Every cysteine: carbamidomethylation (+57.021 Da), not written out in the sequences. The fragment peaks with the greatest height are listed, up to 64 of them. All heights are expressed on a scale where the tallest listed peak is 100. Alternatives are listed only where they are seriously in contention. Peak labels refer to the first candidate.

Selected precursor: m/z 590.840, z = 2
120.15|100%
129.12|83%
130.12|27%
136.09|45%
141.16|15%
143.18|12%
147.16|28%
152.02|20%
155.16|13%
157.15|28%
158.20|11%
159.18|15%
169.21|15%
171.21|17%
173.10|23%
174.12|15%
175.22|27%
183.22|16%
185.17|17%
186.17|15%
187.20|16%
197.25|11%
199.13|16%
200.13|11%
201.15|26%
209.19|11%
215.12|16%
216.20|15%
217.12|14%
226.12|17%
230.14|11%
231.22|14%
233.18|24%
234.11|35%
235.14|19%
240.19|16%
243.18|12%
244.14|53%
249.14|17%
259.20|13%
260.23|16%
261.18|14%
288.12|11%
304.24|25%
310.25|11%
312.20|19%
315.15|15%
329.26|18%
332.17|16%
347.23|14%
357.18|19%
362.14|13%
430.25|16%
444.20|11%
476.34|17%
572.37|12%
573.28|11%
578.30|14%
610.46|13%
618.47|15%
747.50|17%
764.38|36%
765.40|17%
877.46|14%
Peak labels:
y1 147.16
y2 260.23
y4 578.30
y6 764.38
y7 877.46
b2 157.15
b3 304.24
y2-NH3 243.18
a2 129.12
immonium F 120.15
y6 isotope 765.40
Best match: GVFIADKW(kyn)LK (prob. 70%)
Precursor neutral mass: 1179.665 Da

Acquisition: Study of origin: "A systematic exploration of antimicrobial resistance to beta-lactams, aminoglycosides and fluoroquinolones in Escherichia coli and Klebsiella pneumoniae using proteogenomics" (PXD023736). The sample was prepared from Escherichia coli. Conditions of this sample: material: cell pellet; medium: Mueller-Hinton II broth; time: overnight culture. Digestion: trypsin. Acquisition details: instrument Orbitrap Fusion Lumos, fragmentation HCD. MS2 resolution: low (0.5 m/z tolerance).